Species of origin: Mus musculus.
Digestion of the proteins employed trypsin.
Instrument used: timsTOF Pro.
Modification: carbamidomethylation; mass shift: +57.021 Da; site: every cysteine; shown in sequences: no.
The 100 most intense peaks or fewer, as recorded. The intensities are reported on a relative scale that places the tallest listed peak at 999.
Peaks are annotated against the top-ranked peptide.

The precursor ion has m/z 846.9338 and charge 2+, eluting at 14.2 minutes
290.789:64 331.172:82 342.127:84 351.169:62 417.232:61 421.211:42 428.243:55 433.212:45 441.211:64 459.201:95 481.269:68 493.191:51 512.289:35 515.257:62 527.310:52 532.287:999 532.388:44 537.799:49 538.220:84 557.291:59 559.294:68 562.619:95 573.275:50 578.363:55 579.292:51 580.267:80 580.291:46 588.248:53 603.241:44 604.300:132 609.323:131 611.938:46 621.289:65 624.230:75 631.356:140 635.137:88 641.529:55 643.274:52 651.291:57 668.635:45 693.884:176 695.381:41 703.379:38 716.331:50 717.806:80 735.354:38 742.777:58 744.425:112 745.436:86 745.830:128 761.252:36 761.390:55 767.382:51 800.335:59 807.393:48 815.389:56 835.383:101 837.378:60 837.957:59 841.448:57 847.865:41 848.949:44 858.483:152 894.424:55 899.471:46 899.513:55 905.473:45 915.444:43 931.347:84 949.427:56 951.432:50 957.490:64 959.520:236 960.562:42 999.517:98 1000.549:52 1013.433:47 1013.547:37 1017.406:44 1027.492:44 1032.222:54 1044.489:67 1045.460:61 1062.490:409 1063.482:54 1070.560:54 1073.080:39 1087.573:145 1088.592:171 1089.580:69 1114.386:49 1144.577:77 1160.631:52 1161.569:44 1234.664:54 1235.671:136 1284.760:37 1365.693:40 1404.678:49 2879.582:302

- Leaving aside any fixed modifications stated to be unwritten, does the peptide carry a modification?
  No, none to report.

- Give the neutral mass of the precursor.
  With 1.00728 as the proton mass, (m/z − 1.00728) × 2 = 1691.853 Da.

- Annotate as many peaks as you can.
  {"532.287": "y4", "631.356": "y5 +V", "744.425": "y6 +L", "858.483": "y7 +N", "959.520": "y8 +T", "1087.573": "y9 +Q", "1234.664": "y10 +F", "459.201": "b4", "835.383": "b7 +FQT", "949.427": "b8 +N", "1062.490": "b9 +L", "1161.569": "b10 +V", "515.257": "y4-NH3", "841.448": "y7-NH3", "1070.560": "y9-NH3", "609.323": "y10-NH3 2+", "716.331": "b6-H2O", "1044.489": "b9-H2O", "1404.678": "b12-NH3", "807.393": "a7"}

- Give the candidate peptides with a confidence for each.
  DLTEFQTNLVPYPR (secure)

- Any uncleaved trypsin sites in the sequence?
  There are none.